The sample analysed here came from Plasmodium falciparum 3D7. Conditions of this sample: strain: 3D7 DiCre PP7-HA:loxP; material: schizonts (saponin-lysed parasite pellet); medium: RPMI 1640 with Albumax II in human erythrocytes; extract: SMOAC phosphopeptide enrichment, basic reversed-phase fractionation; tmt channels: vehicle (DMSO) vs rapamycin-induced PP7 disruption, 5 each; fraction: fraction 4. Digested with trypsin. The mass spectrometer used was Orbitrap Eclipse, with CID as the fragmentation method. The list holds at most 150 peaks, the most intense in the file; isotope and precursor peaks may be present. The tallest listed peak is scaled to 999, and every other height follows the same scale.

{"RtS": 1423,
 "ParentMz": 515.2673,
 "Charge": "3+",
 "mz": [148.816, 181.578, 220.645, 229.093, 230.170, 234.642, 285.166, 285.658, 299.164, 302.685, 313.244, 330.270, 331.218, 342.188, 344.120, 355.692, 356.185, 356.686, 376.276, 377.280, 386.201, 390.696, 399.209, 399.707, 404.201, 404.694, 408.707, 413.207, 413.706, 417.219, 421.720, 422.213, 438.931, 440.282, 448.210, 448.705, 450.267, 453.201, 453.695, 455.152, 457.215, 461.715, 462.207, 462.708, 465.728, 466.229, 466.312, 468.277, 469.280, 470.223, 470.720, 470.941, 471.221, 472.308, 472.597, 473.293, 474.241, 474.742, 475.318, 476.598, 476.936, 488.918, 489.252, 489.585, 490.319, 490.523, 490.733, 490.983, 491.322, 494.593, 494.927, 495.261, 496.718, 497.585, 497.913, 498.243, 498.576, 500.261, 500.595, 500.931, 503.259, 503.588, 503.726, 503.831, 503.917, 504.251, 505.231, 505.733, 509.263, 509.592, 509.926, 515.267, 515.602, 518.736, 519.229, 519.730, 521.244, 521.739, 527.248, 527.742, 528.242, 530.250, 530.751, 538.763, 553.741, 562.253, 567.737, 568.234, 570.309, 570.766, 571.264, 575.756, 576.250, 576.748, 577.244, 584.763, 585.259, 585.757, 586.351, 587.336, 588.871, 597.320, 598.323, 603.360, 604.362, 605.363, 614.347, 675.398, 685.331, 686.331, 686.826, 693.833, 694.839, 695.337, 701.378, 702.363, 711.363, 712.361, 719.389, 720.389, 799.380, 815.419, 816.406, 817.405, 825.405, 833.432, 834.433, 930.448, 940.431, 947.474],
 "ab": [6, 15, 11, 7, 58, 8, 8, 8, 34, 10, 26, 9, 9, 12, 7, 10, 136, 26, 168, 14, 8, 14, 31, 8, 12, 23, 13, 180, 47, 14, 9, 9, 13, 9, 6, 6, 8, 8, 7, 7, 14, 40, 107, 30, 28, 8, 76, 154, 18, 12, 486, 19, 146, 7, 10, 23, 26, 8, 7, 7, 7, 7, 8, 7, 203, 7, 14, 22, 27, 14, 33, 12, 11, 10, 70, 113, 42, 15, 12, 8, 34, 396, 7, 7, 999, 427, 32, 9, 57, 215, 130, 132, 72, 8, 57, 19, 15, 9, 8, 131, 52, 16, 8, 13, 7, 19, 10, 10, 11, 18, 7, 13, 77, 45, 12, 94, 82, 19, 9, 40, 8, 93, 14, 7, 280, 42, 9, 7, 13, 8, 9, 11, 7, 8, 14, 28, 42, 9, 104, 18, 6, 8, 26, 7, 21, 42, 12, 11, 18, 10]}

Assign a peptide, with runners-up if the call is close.
[+229.1629]-THENNDNNK[+229.1629] - almost certain

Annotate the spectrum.
229.09 -> int NN | 230.17 -> cleaved tag | 234.64 -> b(2)(2+) | 299.16 -> b(3)(2+) | 302.69 -> y(3)(2+) | 331.22 -> b(1) | 344.12 -> int NND | 356.19 -> b(4)(2+) | 356.69 -> b(4)(2+)+i | 376.28 -> y(1) | 377.28 -> y(1)+i | 404.20 -> b(5)-18(2+) | 404.69 -> b(5)-17(2+) | 408.71 -> y(5)-17(2+) | 413.21 -> b(5)(2+) | 413.71 -> b(5)(2+)+i | 417.22 -> y(5)(2+) | 440.28 -> a(2) | 450.27 -> b(2)-18 | 461.72 -> b(6)-18(2+) | 462.21 -> b(6)-17(2+) | 462.71 -> b(6)-17(2+)+i | 465.73 -> y(6)-17(2+) | 466.23 -> y(6)-17(2+)+i | 468.28 -> b(2) | 469.28 -> b(2)+i | 470.72 -> b(6)(2+) | 471.22 -> b(6)(2+)+i | 472.31 -> y(2)-18 | 473.29 -> y(2)-17 | 474.24 -> y(6)(2+) | 474.74 -> y(6)(2+)+i | 490.32 -> y(2) | 509.26 -> precursor-18(3+) | 509.59 -> precursor-17(3+) | 509.93 -> precursor-17(3+)+i | 515.27 -> precursor(3+) | 515.60 -> precursor(3+)+i | 518.74 -> b(7)-18(2+) | 519.23 -> b(7)-17(2+) | 519.73 -> b(7)-17(2+)+i | 527.74 -> b(7)(2+) | 528.24 -> b(7)(2+)+i | 530.25 -> y(7)-17(2+) | 530.75 -> y(7)-17(2+)+i | 538.76 -> y(7)(2+) | 575.76 -> b(8)-18(2+) | 576.25 -> b(8)-17(2+) | 576.75 -> b(8)-17(2+)+i | 577.24 -> b(8)-17(2+)+2i | 584.76 -> b(8)(2+) | 586.35 -> y(3)-18 | 587.34 -> y(3)-17 | 597.32 -> b(3) | 598.32 -> b(3)+i | 604.36 -> y(3) | 605.36 -> y(3)+i | 701.38 -> y(4)-18 | 702.36 -> y(4)-17 | 711.36 -> b(4) | 712.36 -> b(4)+i | 719.39 -> y(4) | 720.39 -> y(4)+i | 815.42 -> y(5)-18 | 816.41 -> y(5)-17 | 817.41 -> y(5)-17+i | 825.41 -> b(5) | 833.43 -> y(5) | 834.43 -> y(5)+i | 930.45 -> y(6)-17 | 940.43 -> b(6) | 947.47 -> y(6)